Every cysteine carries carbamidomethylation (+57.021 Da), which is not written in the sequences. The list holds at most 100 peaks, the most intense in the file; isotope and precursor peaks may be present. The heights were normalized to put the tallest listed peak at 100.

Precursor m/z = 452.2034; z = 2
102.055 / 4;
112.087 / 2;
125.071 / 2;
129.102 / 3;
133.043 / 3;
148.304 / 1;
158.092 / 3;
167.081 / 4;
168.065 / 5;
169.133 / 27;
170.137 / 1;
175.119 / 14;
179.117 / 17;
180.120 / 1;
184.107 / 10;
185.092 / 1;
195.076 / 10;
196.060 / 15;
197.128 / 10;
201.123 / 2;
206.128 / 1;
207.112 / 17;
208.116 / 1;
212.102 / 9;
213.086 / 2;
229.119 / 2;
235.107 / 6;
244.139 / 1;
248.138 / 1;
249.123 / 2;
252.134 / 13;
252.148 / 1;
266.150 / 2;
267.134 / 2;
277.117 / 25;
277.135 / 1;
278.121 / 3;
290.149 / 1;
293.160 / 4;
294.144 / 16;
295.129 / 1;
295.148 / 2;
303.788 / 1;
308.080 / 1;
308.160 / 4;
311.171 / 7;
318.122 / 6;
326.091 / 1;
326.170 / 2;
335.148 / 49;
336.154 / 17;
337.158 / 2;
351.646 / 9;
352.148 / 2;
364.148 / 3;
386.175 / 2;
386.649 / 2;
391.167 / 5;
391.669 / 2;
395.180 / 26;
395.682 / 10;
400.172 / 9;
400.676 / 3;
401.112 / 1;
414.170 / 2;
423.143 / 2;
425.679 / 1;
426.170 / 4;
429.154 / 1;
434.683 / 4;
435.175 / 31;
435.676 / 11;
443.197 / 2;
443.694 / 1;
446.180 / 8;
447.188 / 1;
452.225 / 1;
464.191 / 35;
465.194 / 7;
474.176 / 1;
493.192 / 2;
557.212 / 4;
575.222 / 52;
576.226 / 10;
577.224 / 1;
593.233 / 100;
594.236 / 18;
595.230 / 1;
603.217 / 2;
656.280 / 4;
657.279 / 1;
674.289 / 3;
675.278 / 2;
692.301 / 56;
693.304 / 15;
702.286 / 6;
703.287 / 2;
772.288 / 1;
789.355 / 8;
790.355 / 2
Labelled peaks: 102.055 imm(E) | 112.087 imm(R-NH3) | 133.043 imm(C(cam)) | 158.092 y1-NH3 | 169.133 internal-PV-CO | 170.137 internal-PV-CO 13C | 175.119 y1 | 184.107 a2 | 195.076 b2-NH3 | 197.128 internal-PV | 201.123 internal-VQ[+0.9840]-CO | 212.102 b2 | 229.119 internal-VQ[+0.9840] | 293.160 b3-H2O | 294.144 b3-NH3 | 295.148 b3-NH3 13C | 311.171 b3 | 318.122 y2-NH3 | 326.170 internal-PVQ[+0.9840] | 335.148 y2 | 336.154 y2 13C | 337.158 y2 13C2 | 386.175 y6-H2O(2+) | 395.180 y6(2+) | 395.682 y6(2+) 13C | 443.197 p-H2O(2+) | 446.180 y3-H2O | 447.188 y3-H2O 13C | 464.191 y3 | 465.194 y3 13C | 575.222 y4-H2O | 576.226 y4-H2O 13C | 593.233 y4 | 594.236 y4 13C | 674.289 y5-H2O | 675.278 y5-NH3 | 692.301 y5 | 693.304 y5 13C | 789.355 y6 | 790.355 y6 13C
Best match: NPVQ[+0.9840]ECR, 0.99
Elemental formula: C35H58N12O14S
Backbone bonds with an ion: 6 of 6
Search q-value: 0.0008
Protein: Uncharacterized protein LOC116287298 isoform X1 (LOC116287298, A0A6P8H078)
Location: 132-138
Order not fixed by the main ion series: none

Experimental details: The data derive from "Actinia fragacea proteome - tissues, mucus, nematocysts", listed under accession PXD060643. The biological source of the sample is Actinia fragacea. Experimental condition: extract: SDT buffer protein extract, trypsin digest. Digestion: trypsin. Which instrument and fragmentation? Q Exactive HF and HCD.